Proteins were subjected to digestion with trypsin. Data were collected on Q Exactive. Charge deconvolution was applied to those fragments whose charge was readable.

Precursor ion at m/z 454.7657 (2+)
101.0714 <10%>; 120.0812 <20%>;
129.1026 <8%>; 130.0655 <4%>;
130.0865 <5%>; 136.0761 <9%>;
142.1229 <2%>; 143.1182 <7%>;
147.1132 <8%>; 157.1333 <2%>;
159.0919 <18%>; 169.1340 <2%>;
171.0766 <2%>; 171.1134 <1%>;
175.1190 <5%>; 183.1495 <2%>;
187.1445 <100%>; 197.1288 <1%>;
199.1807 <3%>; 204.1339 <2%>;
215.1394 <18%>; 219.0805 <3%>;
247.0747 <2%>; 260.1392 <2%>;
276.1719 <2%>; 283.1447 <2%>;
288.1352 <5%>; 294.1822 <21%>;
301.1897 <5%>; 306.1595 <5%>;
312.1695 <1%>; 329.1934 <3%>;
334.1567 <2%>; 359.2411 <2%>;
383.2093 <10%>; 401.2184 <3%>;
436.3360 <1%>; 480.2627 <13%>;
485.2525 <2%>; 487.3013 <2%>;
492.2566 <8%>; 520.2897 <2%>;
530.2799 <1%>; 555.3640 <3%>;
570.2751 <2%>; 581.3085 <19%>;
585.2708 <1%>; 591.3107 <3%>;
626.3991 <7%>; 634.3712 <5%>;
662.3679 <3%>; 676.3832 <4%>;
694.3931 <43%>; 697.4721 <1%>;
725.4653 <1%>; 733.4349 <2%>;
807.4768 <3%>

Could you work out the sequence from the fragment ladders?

Precursor m/z = 454.7657, charge = 2+, neutral mass = 907.517 Da.

y ladder (C-terminus first), start = water + proton (19.018):
y1 147.1132: +128.0954 = K
y2 294.1822: +147.0690 = F
y3 480.2627: +186.0805 = W
y4 581.3085: +101.0458 = T
y5 694.3931: +113.0846 = L/I
y6 807.4768: +113.0837 = L/I
Whole peptide (MH+) minus the last y ion: 101.05 = T

The matching peptide is TLLTWFK; 907.517 Da is its calculated mass. These steps cannot tell L from I.

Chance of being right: 99%
Explained peaks:
imm. F 120.0812
y1-18 129.1026
y1-17 130.0865
y1 147.1132
imm. W 159.0919
a2 187.1445
b2-18 197.1288
b2 215.1394
int(TW-28) 260.1392
y2-18 276.1719
int(TW) 288.1352
y2 294.1822
int(WF-28) 306.1595
int(WF) 334.1567
int(LTW-18) 383.2093
int(LTW) 401.2184
y3 480.2627
y4 581.3085
y5-18 676.3832
y5 694.3931
y6 807.4768